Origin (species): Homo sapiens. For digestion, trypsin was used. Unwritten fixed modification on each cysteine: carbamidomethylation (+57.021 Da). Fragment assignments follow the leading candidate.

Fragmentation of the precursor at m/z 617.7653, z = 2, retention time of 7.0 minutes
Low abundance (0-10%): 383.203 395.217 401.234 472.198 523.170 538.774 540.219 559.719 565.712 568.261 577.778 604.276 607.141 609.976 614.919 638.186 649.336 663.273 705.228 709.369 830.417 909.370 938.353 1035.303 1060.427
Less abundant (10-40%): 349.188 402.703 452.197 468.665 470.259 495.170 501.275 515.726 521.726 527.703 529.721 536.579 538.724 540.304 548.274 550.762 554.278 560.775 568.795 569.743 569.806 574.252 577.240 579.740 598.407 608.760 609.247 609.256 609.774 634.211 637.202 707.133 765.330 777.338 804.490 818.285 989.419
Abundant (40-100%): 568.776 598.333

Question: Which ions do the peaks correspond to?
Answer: y4 501.275, y5 598.333, y6 765.330, y8 989.419, y9^2 538.724, y10^2 574.252, b6 637.202, b10 1060.427, y3-NH3 383.203, y7-H3PO4^2 402.703, y9-H2O^2 529.721, b5-H2O 452.197, prec-H3PO4^2 568.776, prec-H2O^2 608.760, prec-NH3^2 609.247, prec-H2O^2 M+1 609.256

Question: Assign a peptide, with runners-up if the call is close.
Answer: SASSHS[Phospho]PTPQR
Estimated confidence: firm

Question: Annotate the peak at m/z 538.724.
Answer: Identity of m/z 538.724: y9^2 - the last 9 residues (SSHSPTPQR), charge 2+.

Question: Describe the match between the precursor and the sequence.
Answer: Calculated m/z: 617.7642; error: +1.7 ppm.

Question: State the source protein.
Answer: Dynamin-2 (DNM2, P50570), residues 759 to 769.